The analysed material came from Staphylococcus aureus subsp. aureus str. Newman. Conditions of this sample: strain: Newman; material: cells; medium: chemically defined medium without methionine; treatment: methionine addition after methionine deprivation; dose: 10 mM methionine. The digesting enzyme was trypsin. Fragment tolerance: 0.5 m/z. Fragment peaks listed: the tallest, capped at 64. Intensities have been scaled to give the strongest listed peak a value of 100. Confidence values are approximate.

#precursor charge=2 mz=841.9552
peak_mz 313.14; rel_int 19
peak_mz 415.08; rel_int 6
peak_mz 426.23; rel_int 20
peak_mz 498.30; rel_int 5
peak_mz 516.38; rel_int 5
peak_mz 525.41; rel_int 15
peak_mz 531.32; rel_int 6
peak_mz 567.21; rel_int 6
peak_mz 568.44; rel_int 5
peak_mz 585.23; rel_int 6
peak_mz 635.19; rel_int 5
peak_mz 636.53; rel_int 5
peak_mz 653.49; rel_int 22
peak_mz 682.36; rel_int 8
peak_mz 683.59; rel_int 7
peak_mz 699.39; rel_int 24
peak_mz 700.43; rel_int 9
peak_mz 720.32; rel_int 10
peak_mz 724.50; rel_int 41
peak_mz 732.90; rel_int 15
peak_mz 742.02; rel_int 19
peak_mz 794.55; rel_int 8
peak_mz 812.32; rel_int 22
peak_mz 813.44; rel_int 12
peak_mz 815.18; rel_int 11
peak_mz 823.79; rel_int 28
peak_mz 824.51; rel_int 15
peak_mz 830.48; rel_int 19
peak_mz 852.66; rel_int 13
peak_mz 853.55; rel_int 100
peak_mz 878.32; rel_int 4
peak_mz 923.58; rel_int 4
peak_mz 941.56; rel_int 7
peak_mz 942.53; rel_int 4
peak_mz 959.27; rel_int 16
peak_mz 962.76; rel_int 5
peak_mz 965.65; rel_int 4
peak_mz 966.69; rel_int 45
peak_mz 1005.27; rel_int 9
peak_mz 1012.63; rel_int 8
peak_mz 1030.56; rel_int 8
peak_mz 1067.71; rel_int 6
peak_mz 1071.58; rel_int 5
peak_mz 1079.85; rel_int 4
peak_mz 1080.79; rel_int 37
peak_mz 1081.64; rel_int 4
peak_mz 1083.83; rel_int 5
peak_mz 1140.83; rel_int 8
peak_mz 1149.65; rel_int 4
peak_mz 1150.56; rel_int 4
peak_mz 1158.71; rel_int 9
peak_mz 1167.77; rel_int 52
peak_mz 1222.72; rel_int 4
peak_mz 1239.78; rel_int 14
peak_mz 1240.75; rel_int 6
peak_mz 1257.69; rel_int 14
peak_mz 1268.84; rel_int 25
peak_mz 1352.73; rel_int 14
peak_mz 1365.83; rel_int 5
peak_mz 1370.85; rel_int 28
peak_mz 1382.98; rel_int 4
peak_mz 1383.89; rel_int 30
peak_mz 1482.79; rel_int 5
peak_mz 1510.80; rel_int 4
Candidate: LSVDTSNIEAQVLSAK[Label:13C(6)15N(2)] [99%]
Mods: a heavy SILAC label on K16 | Molecular formula: C65[13C]6H123N17[15N]2O27 | Share of listed intensity explained: 71% | Measured neutral mass: 1681.896 Da | Order taken from the database: L1-S2, S14-K16
Marked peaks:
313.14,y3
426.23,y4
498.30,b5-H2O
516.38,b5
525.41,y5
585.23,b6-H2O
636.53,y6-NH3
653.49,y6
699.39,b7-H2O
724.50,y7
742.02,y14^2
812.32,b8-H2O
830.48,b8
853.55,y8
941.56,b9-H2O
966.69,y9
1012.63,b10-H2O
1030.56,b10
1080.79,y10
1081.64,y10+i
1149.65,y11-H2O
1158.71,b11
1167.77,y11
1239.78,b12-H2O
1257.69,b12
1268.84,y12
1352.73,b13-H2O
1365.83,y13-H2O
1370.85,b13
1383.89,y13
1482.79,y14
1510.80,b15-H2O